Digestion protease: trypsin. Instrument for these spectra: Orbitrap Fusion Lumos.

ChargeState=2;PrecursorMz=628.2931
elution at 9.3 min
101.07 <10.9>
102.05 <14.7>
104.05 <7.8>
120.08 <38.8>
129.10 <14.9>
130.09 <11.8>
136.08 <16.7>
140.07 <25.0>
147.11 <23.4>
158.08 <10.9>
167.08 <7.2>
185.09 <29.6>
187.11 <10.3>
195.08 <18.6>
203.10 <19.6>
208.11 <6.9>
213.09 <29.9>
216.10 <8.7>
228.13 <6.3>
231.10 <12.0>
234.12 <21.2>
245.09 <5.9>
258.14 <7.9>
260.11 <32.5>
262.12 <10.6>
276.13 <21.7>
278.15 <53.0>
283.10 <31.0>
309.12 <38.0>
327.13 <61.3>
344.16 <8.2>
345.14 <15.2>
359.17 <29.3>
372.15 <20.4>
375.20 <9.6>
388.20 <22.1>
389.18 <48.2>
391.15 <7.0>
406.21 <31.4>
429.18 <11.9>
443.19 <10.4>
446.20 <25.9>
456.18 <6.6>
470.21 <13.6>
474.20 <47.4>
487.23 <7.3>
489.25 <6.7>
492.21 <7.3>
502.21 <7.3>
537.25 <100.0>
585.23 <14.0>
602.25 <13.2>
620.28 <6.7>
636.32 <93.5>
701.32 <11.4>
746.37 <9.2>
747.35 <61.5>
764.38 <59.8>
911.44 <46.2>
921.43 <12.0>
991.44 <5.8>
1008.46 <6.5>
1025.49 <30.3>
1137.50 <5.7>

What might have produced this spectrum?
ETNFQVMQMK
Conf.: 99%
Close rivals: none in contention

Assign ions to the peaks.
y1 147.11; y2 278.15; y3 406.21; y4 537.25; y5 636.32; y6 764.38; y7 911.44; y8 1025.49; b2 231.10; b3 345.14; b4 492.21; y1-H2O 129.10; y1-NH3 130.09; y3-H2O 388.20; y3-NH3 389.18; y6-NH3 747.35; y8-NH3 1008.46; b2-H2O 213.09; b3-H2O 327.13; b4-H2O 474.20; b5-H2O 602.25; b6-H2O 701.32; a1 102.05; a2 203.10; int TN 216.10; int QV 228.13; int NF-CO 234.12; int MQ 260.11; int NF 262.12; int FQ 276.13; int QVM 359.17; int FQV 375.20; int MQM 391.15; int QVMQ 487.23; int NFQV 489.25; imm(Q) 101.07; imm(M) 104.05; imm(F) 120.08

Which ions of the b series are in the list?
b2, b3 and b4.

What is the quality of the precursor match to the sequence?
Error -1.6 ppm vs. calculated m/z 628.2941.

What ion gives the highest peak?
It is y4 at m/z 537.25: the last 4 residues (MQMK), charge 1+.